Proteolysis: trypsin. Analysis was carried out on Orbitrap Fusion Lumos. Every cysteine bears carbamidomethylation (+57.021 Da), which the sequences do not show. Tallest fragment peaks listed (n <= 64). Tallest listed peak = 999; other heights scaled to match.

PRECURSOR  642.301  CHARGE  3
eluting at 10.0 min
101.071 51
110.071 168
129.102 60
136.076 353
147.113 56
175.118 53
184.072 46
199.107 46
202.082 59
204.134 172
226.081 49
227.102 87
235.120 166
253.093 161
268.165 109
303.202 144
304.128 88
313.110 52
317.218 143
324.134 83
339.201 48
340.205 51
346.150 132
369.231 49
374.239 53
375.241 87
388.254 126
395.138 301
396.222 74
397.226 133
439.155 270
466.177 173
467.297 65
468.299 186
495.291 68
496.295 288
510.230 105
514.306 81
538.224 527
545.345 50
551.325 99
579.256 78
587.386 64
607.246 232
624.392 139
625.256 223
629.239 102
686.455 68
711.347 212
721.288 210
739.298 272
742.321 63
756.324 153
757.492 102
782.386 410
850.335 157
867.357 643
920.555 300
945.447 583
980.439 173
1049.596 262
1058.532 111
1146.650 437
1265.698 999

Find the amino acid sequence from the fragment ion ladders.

Given a precursor m/z of 642.301 and a charge of 3+, the neutral mass equals 1923.881 Da.

y-ion series, C-terminus onward, starting at 19.018 (water plus a proton):
y1 147.113: +128.095 = K
y2 204.134: +57.021 = G
y3 317.218: +113.084 = L/I
y4 388.254: +71.036 = A
y6 711.347: +323.093 = tentatively C(+57.02) + Y, order unknown
y7 782.386: +71.039 = A
y8 945.447: +163.061 = Y
y9 1058.532: +113.085 = L/I
Final y -> MH+: 866.36 = residues left unassigned

Stepping through the b ions from the N-terminus, beginning from a proton (1.007):
b2 253.093: +252.086 = tentatively D + H, order unknown
b? 439.155: +186.062 = tentatively W, or A + D, or E + G, order unknown
b? 538.224: +99.069 = V
b? 625.256: +87.032 = S
b? 739.298: +114.042 = N
b? 867.357: +128.059 = Q
b? 980.439: +113.082 = L/I

These steps get as far as [gap 252.086][gap 186.062]VSNQLYA[gap 323.093]ALGK, leaving the gaps open. I and L are not distinguished.

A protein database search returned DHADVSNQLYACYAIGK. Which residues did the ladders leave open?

Gap 252.086 -> DH (252.086)
Gap 186.062 -> AD (186.064)
Gap 323.093 -> C[Carbamidomethyl]Y (323.094)
Total: 1923.879 Da calculated, 1923.881 Da from the precursor.

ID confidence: secure
Fragment annotation: immonium Q (101.071); immonium H (110.071); y1-H2O (129.102); immonium Y (136.076); y1 (147.113); int SN-H2O (184.072); int SN (202.082); y2 (204.134); b2 (253.093); b6-H2O^2+ (304.128); y3 (317.218); y4 (388.254); int YAC (395.138); b4 (439.155); int ACYA (466.177); a5 (510.230); b5 (538.224); b6-H2O (607.246); b6 (625.256); y6 (711.347); b7-H2O (721.288); b7 (739.298); y7 (782.386); b8-NH3 (850.335); b8 (867.357); y8 (945.447); b9 (980.439); y9 (1058.532)